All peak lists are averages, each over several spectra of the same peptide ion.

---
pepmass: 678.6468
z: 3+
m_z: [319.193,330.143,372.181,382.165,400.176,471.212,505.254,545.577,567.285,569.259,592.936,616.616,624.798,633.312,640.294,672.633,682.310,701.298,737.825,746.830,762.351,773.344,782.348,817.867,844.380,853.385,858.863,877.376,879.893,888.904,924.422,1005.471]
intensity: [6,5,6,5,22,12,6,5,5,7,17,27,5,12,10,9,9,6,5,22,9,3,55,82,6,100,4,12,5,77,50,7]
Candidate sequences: {"DAAAAAAEDDKKDEGAADATK": "99%"}
Calculated mass: 2032.9185 Da
Share of listed intensity explained: 97%
Residues whose order the peaks leave open: G15-A16, A17-D18, A19-K21
Ions assigned: {"319.193": "y3", "372.181": "a5", "382.165": "b5-H2O", "400.176": "b5", "471.212": "b6", "505.254": "y5", "567.285": "y11++", "592.936": "y18+++", "616.616": "y19+++", "624.798": "y12++", "633.312": "y7", "640.294": "y20+++", "672.633": "parent-H2O+++", "682.310": "y13++", "701.298": "b14++", "737.825": "y14-H2O++", "746.830": "y14++", "762.351": "y8", "773.344": "y15-H2O++", "782.348": "y15++", "817.867": "y16++", "844.380": "y17-H2O++", "853.385": "y17++", "877.376": "y9", "879.893": "y18-H2O++", "888.904": "y18++", "924.422": "y19++", "1005.471": "y10"}

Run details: Origin (species): Zea mays. Fragmentation = CID.